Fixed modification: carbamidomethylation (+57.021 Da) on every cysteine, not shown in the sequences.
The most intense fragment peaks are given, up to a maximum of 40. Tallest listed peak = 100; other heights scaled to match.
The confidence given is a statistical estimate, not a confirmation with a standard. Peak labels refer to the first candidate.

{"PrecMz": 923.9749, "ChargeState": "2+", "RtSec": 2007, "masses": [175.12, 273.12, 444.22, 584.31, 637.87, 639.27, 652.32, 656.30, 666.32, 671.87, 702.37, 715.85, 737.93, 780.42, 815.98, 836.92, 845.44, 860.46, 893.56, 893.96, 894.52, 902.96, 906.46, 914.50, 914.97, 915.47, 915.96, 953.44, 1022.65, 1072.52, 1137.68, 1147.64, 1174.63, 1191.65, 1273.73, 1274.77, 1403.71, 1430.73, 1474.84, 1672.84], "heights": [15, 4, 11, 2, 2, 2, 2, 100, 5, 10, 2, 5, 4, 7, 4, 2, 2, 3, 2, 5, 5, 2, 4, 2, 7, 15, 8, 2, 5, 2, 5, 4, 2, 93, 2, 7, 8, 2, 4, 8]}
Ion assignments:
175.12 → y1
444.22 → b4
639.27 → b6-NH3
656.30 → b6
666.32 → b12(2+)
702.37 → y12(2+)
715.85 → b13(2+)
780.42 → y13(2+)
836.92 → b15(2+)
894.52 → y7
914.97 → parent-H2O(2+)
915.47 → parent-NH3(2+)
953.44 → b9
1174.63 → y10-NH3
1191.65 → y10
1403.71 → y12
1672.84 → b15
Best candidate: SAERPDPAEQLHVLER, probability 90%
Elemental formula: C78H127N25O27 | Monoisotopic mass: 1845.9333 Da | Precursor mass error: +1.0 ppm | Share of listed intensity explained: 77% | Bonds covered: 7 of 15 | Source protein: 2-oxoglutarate dehydrogenase, E1 component (SucA) (sucA, Q0RD67) | Precursor neutral mass: 1845.935 Da | Stretches of unproven order: S1-E3, P5-D6, P7-E9, Q10-H12, L14-E15

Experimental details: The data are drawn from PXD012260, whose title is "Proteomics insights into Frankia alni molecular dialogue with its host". Sample species: Frankia alni ACN14a. Experimental condition: strain: ACN14a. Protease: trypsin. Measured on Q Exactive.